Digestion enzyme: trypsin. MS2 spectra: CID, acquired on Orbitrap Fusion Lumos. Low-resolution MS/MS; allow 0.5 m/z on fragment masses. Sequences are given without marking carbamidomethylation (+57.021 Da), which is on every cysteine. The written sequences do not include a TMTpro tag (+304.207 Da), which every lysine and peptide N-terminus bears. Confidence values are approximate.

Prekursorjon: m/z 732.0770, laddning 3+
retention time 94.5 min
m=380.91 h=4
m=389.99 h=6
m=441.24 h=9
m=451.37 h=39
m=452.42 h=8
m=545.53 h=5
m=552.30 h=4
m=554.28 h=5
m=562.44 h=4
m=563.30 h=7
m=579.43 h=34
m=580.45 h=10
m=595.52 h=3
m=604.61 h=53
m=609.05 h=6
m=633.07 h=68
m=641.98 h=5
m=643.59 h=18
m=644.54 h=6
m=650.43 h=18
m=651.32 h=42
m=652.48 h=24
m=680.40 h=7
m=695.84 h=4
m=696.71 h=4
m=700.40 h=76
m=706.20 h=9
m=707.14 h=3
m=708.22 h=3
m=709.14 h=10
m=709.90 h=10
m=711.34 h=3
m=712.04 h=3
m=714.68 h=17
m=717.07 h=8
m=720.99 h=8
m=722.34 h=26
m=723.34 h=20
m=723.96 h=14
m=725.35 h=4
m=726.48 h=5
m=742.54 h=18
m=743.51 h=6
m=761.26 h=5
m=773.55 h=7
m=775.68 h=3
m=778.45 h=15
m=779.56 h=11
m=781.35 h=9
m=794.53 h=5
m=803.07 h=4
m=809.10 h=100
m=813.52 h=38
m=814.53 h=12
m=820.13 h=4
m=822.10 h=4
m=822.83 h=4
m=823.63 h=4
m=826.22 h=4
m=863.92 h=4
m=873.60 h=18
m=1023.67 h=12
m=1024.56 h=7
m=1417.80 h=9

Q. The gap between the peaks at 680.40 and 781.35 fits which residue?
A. Peak-to-peak difference 100.95; matches threonine (T), residue mass 101.05.

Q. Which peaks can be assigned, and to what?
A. 451.37 y1, 579.43 y2, 650.43 y3, 778.45 y4, 389.99 y4 2+, 680.40 b3, 781.35 b4, 609.05 b7 2+, 709.14 b9 2+, 562.44 y2-NH3, 873.60 y5-H2O, 643.59 b8-H2O 2+, 452.42 y1 isotope, 580.45 y2 isotope

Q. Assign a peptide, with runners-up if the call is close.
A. VLYTCFQSIQAQK
ID confidence: 99%